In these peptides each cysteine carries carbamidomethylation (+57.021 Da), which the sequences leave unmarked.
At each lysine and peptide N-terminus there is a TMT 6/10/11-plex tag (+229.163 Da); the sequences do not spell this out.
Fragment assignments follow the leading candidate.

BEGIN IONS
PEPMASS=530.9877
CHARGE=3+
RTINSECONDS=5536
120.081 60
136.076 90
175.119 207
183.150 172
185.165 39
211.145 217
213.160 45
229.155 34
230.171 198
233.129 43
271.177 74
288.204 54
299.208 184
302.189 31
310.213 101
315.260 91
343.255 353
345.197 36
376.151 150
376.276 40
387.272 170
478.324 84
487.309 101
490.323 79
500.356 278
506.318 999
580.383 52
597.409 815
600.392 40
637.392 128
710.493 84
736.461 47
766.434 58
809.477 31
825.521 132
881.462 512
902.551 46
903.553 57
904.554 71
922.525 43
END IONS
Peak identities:
y1: 175.12
y2: 288.20
y3: 387.27
y4: 500.36
y5: 597.41
y5^2: 299.21
y6: 710.49
y7: 825.52
b1: 343.26
b2: 506.32
b4: 766.43
b5: 881.46
y2-17: 271.18
y5-17: 580.38
a1: 315.26
a2: 478.32
int(LP-28): 183.15
int(LV-28): 185.17
int(LP): 211.15
int(LV): 213.16
int(PLV): 310.21
int(PYD): 376.15
Imm-Y: 136.08
intact tag: 230.17
Candidate peptides:
1. LYPYDLPLVLR, 99%
Formula: C75[13C]4H124N15[15N]O18
Precursor mass error: +1.8 ppm
Share of listed intensity explained: 85%
Backbone bonds with an ion: 9 of 10
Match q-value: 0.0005
Observed mass: 1589.941 Da

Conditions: Organism(s): Synechococcus elongatus PCC 7942 = FACHB-805. The study asks how the circadian clock controls glycogen metabolism in the cyanobacterium Synechococcus elongatus PCC 7942, focusing on rhythmic condensation of glycogen synthase GlgA. Cells collected at dawn and dusk were separated into insoluble pellet and soluble supernatant fractions, and their proteomes were compared by TMT-labelled quantitative proteomics. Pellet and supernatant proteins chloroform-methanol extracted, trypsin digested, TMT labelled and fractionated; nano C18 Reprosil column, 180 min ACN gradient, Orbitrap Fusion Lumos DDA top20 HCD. Recorded for this sample: strain: PCC 7942; time: dusk; extract: insoluble pellet fraction. For digestion, trypsin was used. Setup: Orbitrap Fusion Lumos, HCD.